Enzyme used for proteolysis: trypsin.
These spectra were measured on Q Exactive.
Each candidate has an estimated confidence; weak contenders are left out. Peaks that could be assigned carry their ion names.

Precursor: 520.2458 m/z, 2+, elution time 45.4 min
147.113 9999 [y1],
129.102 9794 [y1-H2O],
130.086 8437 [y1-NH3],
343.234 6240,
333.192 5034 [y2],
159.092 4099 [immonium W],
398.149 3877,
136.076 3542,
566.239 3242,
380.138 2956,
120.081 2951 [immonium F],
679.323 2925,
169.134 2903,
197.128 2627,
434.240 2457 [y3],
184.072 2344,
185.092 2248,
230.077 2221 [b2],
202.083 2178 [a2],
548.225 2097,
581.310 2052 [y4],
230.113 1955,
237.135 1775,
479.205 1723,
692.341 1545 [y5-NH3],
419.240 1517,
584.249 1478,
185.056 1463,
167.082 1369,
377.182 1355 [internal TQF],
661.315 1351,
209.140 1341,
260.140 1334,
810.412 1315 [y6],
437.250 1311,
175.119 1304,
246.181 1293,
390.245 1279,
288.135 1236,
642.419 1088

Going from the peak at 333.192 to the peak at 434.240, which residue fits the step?
Observed 101.048, residue mass 101.048, matched to threonine (T).

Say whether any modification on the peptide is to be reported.
No, none to report.

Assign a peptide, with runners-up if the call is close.
NDTQFTWK
Match confidence: 99%
Alternative assignments: none found

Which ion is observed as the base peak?
The identity of the m/z 147.113 peak is y1: the last residue (K), charge 1+.

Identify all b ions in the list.
b2.